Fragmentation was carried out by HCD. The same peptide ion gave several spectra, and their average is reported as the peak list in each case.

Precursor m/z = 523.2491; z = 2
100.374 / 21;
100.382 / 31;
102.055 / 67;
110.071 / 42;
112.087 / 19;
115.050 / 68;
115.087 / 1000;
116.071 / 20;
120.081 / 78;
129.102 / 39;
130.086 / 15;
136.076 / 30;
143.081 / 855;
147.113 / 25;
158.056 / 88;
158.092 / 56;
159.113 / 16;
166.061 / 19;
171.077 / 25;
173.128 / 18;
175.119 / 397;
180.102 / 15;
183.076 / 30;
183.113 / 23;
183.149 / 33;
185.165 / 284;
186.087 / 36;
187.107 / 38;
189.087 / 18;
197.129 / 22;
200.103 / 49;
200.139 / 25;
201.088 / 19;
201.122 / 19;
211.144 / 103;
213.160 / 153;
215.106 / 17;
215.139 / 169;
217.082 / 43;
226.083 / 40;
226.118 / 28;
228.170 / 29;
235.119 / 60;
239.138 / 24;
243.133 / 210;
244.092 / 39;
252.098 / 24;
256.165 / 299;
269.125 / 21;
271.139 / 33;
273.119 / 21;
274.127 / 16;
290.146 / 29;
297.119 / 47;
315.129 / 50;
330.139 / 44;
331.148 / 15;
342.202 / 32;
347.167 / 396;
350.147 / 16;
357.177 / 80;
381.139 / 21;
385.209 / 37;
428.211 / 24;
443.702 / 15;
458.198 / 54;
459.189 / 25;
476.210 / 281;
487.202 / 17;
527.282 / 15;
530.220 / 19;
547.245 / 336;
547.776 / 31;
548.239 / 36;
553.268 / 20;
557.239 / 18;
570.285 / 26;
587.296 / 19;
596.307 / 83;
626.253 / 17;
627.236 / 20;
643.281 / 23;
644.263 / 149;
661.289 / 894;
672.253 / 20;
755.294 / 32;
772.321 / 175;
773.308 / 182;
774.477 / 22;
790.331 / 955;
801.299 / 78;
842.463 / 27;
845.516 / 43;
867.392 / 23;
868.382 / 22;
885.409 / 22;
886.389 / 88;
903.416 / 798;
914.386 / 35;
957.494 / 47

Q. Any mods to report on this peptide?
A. Modified: yes (carbamylation on the N-terminus).

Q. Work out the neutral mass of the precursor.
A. In daltons, 1044.484, from (m/z − 1.00728) × 2.

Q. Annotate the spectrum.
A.
102.055 → E immonium
112.087 → R-NH3 immonium
115.087 → a1
143.081 → b1
158.092 → y1-NH3
175.119 → y1
183.076 → internal-AE-H2O
186.087 → internal-NA
201.088 → internal-AE
215.139 → internal-LE-CO
226.083 → internal-EN-H2O
228.170 → a2
243.133 → internal-LE
244.092 → internal-EN
256.165 → b2
273.119 → y2-NH3
274.127 → y5++
290.146 → y2
297.119 → internal-ENA-H2O
315.129 → internal-ENA
330.139 → y3-NH3
331.148 → y6++
347.167 → y3
357.177 → internal-LEN
385.209 → b3
428.211 → internal-LENA
443.702 → y8-NH3++
458.198 → y4-H2O
476.210 → y4
530.220 → y5-NH3
547.245 → y5
570.285 → b5
643.281 → y6-H2O
644.263 → y6-NH3
661.289 → y6
772.321 → y7-H2O
773.308 → y7-NH3
790.331 → y7
885.409 → y8-H2O
886.389 → y8-NH3
903.416 → y8

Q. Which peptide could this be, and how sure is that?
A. (+43.01)-VLENAEGDR, probability 99%

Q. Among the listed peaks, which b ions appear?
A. b1, b2, b3 and b5.

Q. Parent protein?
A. Chaperone protein DnaK (dnaK, P0A6Y8), residues 26 to 34.

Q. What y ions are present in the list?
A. y1, y2, y3, y4, y5, y6, y7 and y8.

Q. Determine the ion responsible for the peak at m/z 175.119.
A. m/z 175.119, ion y1, the last residue (R), charge 1+.